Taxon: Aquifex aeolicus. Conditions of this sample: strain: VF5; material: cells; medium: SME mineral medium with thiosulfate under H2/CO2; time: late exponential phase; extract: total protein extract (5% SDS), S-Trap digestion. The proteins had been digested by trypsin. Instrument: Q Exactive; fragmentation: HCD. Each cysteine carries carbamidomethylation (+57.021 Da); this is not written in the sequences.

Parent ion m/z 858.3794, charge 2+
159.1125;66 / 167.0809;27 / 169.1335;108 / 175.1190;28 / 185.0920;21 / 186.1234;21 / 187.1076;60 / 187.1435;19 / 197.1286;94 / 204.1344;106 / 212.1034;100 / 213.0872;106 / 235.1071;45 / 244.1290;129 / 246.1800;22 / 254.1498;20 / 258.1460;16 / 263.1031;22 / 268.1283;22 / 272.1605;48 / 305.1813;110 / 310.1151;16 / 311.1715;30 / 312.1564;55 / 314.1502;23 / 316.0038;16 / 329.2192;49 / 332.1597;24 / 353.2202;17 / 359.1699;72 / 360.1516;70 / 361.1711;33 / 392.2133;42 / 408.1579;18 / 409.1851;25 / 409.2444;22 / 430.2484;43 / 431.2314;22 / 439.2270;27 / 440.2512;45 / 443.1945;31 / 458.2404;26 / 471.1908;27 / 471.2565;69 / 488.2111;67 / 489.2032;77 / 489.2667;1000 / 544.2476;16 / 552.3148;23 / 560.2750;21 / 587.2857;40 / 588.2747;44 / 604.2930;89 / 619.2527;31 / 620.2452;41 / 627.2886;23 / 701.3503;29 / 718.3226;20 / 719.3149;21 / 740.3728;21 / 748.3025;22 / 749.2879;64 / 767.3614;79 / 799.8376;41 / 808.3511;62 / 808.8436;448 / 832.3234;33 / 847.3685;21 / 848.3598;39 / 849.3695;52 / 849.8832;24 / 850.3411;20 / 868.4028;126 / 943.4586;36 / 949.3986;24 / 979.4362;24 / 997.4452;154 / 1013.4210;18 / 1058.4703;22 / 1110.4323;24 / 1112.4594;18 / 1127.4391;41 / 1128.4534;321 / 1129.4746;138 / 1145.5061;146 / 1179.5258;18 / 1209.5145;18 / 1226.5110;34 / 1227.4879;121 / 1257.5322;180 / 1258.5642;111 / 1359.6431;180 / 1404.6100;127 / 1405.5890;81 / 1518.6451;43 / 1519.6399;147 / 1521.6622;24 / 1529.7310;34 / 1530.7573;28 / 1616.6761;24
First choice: VPN[+0.9840]FEMETYDPSTGK
How sure: low
Measured neutral mass: 1714.744 Da
Fragment assignments:
204.1344	y2
305.1813	y3
392.2133	y4
489.2667	y5
604.2930	y6
767.3614	y7
868.4028	y8
997.4452	y9
1257.5322	y11
1404.6100	y12
1519.6399	y13
1616.6761	y14
808.8436	y14++
197.1286	b2
312.1564	b3
588.2747	b5
719.3149	b6
848.3598	b7
949.3986	b8
1112.4594	b9
1227.4879	b10
186.1234	y2-H2O
187.1076	y2-NH3
471.2565	y5-H2O
979.4362	y9-H2O
799.8376	y14-H2O++
169.1335	a2
560.2750	a5
849.3695	precursor-H2O++
167.0809	int. PS-H2O
185.0920	int. PS
213.0872	int. PN[+0.9840]
235.1071	int. N[+0.9840]F-CO
263.1031	int. N[+0.9840]F
408.1579	int. FEM